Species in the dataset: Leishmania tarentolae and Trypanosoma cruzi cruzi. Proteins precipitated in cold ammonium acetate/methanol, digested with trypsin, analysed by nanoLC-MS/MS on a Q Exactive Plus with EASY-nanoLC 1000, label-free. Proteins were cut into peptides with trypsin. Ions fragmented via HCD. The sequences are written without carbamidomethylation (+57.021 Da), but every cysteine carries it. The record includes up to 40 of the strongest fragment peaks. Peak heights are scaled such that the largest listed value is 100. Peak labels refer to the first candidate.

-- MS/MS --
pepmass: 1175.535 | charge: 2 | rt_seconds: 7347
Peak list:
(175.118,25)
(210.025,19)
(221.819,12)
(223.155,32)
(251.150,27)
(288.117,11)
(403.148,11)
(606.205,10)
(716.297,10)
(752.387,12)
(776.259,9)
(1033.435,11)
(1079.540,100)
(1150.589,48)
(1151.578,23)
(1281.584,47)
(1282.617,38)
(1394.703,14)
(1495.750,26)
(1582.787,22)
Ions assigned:
| m/z | ion |
|---|---|
| 175.118 | y(1) +R |
| 752.387 | y(6) |
| 1079.540 | y(9) +PTE |
| 1150.589 | y(10) +A |
| 1394.703 | y(12) +IM |
| 1495.750 | y(13) +T |
| 1582.787 | y(14) +S |
| 288.117 | internal TGE |
| 403.148 | internal TGED |
Plausible peptides:
1. YMTGEDASTIMAPTEATEIYR - 0.90
Calculated monoisotopic mass: 2349.0505 Da
Protein: Prp8 protein homologue, putative (LtaPh_3539600, A0A640KTJ2)
Protein positions: 856-876
Taxon: Leishmania tarentolae
Stretches of unproven order: Y1-A7, I10-M11, P13-E15, A16-Y20